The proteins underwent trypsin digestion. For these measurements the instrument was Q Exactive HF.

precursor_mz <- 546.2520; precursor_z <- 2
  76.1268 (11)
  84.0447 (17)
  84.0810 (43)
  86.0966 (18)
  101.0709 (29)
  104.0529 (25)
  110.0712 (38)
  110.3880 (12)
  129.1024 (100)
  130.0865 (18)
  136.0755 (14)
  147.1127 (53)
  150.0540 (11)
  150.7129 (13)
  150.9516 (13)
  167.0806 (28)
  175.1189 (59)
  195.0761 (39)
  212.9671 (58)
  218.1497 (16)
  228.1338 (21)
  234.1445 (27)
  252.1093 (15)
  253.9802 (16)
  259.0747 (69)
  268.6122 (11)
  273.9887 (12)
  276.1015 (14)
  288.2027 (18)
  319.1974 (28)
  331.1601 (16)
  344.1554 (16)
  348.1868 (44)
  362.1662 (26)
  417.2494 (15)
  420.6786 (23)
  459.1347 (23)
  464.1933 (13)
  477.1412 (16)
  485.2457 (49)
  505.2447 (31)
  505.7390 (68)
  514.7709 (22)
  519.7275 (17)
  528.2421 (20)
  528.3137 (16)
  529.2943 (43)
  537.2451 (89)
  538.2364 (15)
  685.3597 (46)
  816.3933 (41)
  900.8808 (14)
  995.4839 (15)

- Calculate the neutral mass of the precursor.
  The m/z less the proton mass (1.00728), all multiplied by 2, is 1090.489 Da.

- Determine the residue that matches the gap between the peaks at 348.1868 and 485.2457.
  The gap equals 137.0589 and corresponds to histidine (H), which has a residue mass of 137.0589.

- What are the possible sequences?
  * QM[+15.9949]MSIHNSK - very high, 99%

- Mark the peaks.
  147.1127 is y1, 234.1445 is y2, 348.1868 is y3, 485.2457 is y4, 685.3597 is y6, 276.1015 is b2, 129.1024 is y1-H2O, 130.0865 is y1-NH3, 331.1601 is y3-NH3, 259.0747 is b2-NH3, 477.1412 is b4-NH3, 420.6786 is b7-H2O++, 464.1933 is b8-H2O++, 101.0709 is a1, 537.2451 is parent-H2O++, 252.1093 is internal HN, 84.0447 is Imm-Q-NH3, 84.0810 is Imm-K-NH3, 86.0966 is Imm-L/I, 104.0529 is Imm-M, 110.0712 is Imm-H